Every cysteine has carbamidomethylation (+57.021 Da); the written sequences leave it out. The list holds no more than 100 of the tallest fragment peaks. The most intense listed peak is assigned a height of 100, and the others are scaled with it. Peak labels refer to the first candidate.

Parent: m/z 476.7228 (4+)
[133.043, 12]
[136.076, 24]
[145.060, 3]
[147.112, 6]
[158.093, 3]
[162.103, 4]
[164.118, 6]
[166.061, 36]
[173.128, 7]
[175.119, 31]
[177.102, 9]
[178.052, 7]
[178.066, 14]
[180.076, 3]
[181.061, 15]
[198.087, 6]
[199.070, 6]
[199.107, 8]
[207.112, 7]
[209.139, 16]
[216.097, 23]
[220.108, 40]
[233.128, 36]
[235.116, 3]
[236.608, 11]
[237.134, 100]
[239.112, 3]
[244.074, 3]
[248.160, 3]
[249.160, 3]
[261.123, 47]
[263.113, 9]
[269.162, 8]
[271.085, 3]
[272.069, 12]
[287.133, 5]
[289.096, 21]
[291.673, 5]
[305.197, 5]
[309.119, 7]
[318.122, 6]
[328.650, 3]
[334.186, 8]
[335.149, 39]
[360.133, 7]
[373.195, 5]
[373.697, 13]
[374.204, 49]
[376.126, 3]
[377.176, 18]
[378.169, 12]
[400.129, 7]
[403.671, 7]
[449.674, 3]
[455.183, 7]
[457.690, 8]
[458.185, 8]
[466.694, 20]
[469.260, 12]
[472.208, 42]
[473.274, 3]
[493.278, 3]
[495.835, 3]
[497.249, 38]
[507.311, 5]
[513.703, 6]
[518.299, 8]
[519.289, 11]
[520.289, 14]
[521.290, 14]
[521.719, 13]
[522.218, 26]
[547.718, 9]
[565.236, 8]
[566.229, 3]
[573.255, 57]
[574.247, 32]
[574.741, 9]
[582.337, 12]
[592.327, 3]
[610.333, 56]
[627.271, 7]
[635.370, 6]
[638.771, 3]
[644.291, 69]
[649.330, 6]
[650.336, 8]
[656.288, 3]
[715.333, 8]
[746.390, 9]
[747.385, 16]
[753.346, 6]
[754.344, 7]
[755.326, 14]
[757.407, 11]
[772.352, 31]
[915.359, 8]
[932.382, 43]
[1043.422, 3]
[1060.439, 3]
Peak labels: 133.043 = imm C(cam), 136.076 = imm Y, 158.093 = y1-NH3, 175.119 = y1, 198.087 = int(SQ-H2O), 209.139 = a2, 216.097 = int(SQ), 233.128 = int(PY-CO), 235.116 = int(HP), 236.608 = y3++, 237.134 = b2, 239.112 = int(TH), 261.123 = int(PY), 287.133 = y4++, 289.096 = int(QC), 318.122 = y2-NH3, 334.186 = b3, 335.149 = y2, 360.133 = int(CQA), 374.204 = int(PYL), 376.126 = int(SQC), 378.169 = y6-NH3++, 455.183 = y3-NH3, 457.690 = y7-H2O++, 458.185 = y7-NH3++, 466.694 = y7++, 469.260 = a4, 472.208 = y3, 497.249 = b4, 521.719 = y8-H2O++, 565.236 = y9-H2O++, 573.255 = y4, 582.337 = a5, 592.327 = b5-H2O, 610.333 = b5, 627.271 = y5-NH3, 638.771 = y10-H2O++, 644.291 = y5, 754.344 = y6-H2O, 755.326 = y6-NH3, 757.407 = b6, 772.352 = y6, 915.359 = y7-NH3, 932.382 = y7, 1043.422 = y8-NH3, 1060.439 = y8
Possible peptides:
  VHPYLFSQCQATHCR (99%)
Modified residues: only the fixed ones
Precursor mass error: +0.2 ppm
Share of listed intensity explained: 66%
Backbone bonds with an ion: 13 of 14
Order not shown by the fragments: V1-H2

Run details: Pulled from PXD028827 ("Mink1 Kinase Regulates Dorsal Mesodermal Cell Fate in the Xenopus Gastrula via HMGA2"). Organism: Xenopus tropicalis. Experimental condition: material: whole embryo lysate, soluble fraction; genotype: wild type; treatment: uninjected control; time: stage 12. Run on LTQ Orbitrap Elite.